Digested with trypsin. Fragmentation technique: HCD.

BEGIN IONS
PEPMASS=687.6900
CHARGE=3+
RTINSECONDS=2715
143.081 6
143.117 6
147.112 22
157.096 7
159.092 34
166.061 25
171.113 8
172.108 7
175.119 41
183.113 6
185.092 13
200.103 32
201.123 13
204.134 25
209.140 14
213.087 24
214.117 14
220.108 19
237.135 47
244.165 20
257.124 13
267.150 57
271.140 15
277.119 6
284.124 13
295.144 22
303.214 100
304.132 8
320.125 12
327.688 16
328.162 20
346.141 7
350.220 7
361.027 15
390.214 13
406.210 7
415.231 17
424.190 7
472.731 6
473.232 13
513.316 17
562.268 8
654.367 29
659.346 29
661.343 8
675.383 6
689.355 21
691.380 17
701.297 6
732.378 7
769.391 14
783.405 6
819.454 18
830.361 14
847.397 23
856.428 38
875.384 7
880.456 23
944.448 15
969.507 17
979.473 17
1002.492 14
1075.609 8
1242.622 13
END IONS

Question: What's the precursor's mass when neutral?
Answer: 2060.048 Da, where the mass equals 3 times (m/z − 1.00728).

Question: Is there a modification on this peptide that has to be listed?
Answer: Yes. The peptide carries the following: carbamylation on the N-terminus and carbamidomethylation on C10.

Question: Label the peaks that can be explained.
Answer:
ion	m/z
y1	175.119
y2	303.214
y5	654.367
y5++	327.688
y6	769.391
y7	856.428
y8	969.507
y10	1242.622
b2	200.103
b3	271.140
b4	328.162
b9	819.454
b10	979.473
a2	172.108

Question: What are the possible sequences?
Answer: (carb)-GVAGAHGLLC(cam)LLSDHVDKR, fairly confident

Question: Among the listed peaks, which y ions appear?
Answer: y1, y2, y5, y6, y7, y8 and y10.

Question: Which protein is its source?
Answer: Glyoxylate reductase/hydroxypyruvate reductase (GRHPR, Q9UBQ7), residues 48 to 66.